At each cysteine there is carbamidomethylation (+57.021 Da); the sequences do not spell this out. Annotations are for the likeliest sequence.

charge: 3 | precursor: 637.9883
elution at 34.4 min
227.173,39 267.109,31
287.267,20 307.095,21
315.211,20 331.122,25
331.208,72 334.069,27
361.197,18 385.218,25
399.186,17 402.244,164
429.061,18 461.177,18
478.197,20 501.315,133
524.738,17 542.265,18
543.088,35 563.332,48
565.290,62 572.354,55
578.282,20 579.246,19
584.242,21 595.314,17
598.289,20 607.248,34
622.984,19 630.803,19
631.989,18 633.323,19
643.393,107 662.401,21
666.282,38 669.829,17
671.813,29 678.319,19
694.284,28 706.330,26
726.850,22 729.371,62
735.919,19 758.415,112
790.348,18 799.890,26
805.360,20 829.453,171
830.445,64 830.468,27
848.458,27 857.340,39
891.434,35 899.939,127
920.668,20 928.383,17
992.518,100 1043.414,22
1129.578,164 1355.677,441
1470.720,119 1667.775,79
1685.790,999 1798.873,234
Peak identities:
331.208: y3
402.244: y4
501.315: y5
572.354: y6
643.393: y7
758.415: y8
829.453: y9
992.518: y10
1129.578: y11
565.290: y11²⁺
1355.677: y13
799.890: y15²⁺
1685.790: y16
1798.873: y17
899.939: y17²⁺
227.173: b2
542.265: b9²⁺
706.330: b13²⁺
385.218: y4-NH3
669.829: y13-NH3²⁺
726.850: y14-NH3²⁺
1667.775: y16-H2O
891.434: y17-NH3²⁺
631.989: prec-H2O³⁺
267.109: int(EH)
Peptide call: LLSENPEHYADAAVAGVR (0.99)
Precursor error: -2.9 ppm
Intensity explained: 75%
Species: Caulobacter vibrioides

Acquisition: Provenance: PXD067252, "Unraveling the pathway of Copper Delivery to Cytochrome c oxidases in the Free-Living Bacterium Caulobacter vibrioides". The sample was prepared from Caulobacter vibrioides NA1000. Sample conditions: strain: NA1000; material: whole cells. Peptides were generated by digestion with trypsin. Instrument: timsTOF Pro.